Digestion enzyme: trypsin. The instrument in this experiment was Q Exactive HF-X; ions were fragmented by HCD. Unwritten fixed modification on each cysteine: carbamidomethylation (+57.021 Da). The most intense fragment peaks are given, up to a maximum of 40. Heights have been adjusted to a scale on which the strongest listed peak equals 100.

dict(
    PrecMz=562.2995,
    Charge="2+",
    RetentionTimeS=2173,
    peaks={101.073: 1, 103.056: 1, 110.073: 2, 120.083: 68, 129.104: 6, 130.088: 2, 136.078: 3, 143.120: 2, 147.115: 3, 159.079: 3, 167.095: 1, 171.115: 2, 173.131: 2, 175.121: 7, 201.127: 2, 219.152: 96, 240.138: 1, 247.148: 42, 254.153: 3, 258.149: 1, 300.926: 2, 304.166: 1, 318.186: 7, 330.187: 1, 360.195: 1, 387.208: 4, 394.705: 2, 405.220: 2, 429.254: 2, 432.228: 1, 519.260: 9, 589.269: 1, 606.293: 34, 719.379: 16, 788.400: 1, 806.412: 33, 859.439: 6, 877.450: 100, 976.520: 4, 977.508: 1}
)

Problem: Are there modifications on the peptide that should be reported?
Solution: None to report.

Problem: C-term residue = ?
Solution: Arginine, i.e. R.

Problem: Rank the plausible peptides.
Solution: FVASLSSQER
Conf.: 0.99
Competing matches: none

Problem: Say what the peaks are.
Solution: y8 (877.450); a2 (219.152); immonium F (120.083); b2 (247.148); y5 (606.293); y7 (806.412); y6 (719.379); y4 (519.260); b3 (318.186); y1 (175.121); y8-H2O (859.439); y9 (976.520); b4-H2O (387.208); AS internal (159.079); SL internal (201.127); b4 (405.220); y7-H2O(2+) (394.705); VA-CO internal (143.120); VA internal (171.115); SL-CO internal (173.131); VAS internal (258.149); y3 (432.228); y7-H2O (788.400); immonium Q (101.073); y6(2+) (360.195); y2 (304.166); VAS-H2O internal (240.138); y5-NH3 (589.269)

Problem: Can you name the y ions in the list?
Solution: y1, y2, y3, y4, y5, y6, y7, y8 and y9.